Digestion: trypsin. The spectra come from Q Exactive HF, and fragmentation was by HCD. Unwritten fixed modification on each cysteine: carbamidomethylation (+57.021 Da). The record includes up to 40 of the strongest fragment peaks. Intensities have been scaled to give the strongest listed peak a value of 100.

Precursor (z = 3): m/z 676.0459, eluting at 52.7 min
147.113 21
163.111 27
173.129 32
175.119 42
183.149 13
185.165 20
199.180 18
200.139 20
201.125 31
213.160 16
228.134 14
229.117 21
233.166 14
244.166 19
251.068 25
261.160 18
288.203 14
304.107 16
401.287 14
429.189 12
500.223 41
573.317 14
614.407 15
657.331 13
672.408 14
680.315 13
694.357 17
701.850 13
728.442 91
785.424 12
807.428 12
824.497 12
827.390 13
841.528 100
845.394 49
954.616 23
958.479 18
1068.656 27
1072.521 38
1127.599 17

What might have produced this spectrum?
GYHAAPTFLNILNNVILR
Probability: 99%

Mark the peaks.
y1 at 175.119, internal VI-CO at 185.165, internal LN-CO at 200.139, internal VI at 213.160, internal LN at 228.134, internal FL-CO at 233.166, internal FL at 261.160, y2 at 288.203, y3 at 401.287, b4 at 429.189, b5 at 500.223, b7-H2O at 680.315, y6 at 728.442, y7-NH3 at 824.497, b8-H2O at 827.390, y7 at 841.528, b8 at 845.394, y8 at 954.616, b9 at 958.479, y9 at 1068.656, b10 at 1072.521